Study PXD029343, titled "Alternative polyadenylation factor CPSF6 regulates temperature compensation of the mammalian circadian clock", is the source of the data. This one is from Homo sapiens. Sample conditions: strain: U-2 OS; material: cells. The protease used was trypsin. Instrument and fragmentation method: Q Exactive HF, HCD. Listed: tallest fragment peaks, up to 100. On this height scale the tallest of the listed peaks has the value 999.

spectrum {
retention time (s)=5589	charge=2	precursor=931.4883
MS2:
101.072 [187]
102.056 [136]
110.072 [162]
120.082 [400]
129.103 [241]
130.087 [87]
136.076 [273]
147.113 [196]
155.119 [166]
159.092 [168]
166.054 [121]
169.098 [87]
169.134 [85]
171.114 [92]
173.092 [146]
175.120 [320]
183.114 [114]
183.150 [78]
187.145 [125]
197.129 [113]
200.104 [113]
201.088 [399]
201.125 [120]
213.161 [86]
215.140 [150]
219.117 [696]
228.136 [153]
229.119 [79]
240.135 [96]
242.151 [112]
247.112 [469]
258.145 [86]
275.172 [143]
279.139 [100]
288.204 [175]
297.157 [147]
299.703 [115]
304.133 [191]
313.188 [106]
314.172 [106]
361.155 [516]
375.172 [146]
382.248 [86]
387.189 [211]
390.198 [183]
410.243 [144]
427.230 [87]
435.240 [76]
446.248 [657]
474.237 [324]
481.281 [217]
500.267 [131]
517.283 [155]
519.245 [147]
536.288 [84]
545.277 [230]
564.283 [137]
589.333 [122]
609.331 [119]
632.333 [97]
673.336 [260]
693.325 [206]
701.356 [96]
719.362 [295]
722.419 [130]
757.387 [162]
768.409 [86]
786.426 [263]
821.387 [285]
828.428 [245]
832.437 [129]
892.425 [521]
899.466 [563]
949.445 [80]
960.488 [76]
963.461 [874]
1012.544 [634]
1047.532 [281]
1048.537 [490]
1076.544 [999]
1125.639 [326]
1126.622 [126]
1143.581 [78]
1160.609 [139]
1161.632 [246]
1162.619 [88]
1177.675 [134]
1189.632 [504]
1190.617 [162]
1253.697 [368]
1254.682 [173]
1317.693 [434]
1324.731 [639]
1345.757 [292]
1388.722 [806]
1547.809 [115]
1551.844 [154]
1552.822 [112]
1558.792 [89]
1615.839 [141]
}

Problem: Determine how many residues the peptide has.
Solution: Peptide length = 17 residues.

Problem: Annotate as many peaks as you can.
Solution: 175.12 (y1 +R); 288.20 (y2 +L); 435.24 (y3 +M[+15.9949]); 564.28 (y4 +E); 693.33 (y5 +E); 821.39 (y6 +Q); 892.43 (y7 +A); 963.46 (y8 +A); 1076.54 (y9 +I); 1189.63 (y10 +I); 1317.69 (y11 +Q); 1388.72 (y12 +A); 1615.84 (y15 +GGI); 247.11 (b2 +M[+15.9949]V); 304.13 (b3 +G); 361.16 (b4 +G); 474.24 (b5 +I); 545.28 (b6 +A); 673.34 (b7 +Q); 786.43 (b8 +I); 757.39 (y6-CH4SO); 828.43 (y7-CH4SO); 899.47 (y8-CH4SO); 1012.54 (y9-CH4SO); 1253.70 (y11-CH4SO); 1324.73 (y12-CH4SO); 1551.84 (y15-CH4SO); 183.11 (b2-CH4SO); 240.14 (b3-CH4SO); 297.16 (b4-CH4SO); 410.24 (b5-CH4SO); 481.28 (b6-CH4SO); 722.42 (b8-CH4SO); 768.41 (b8-H2O); 219.12 (a2); 446.25 (a5); 517.28 (a6); 228.14 (internal GGI); 242.15 (internal GIA); 313.19 (internal IAQ); 101.07 (imm. Q); 102.06 (imm. E)

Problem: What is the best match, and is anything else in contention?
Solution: M[+15.9949]VGGIAQIIAAQEEM[+15.9949]LR (very high)

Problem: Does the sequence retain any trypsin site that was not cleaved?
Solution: Missed cleavages: none.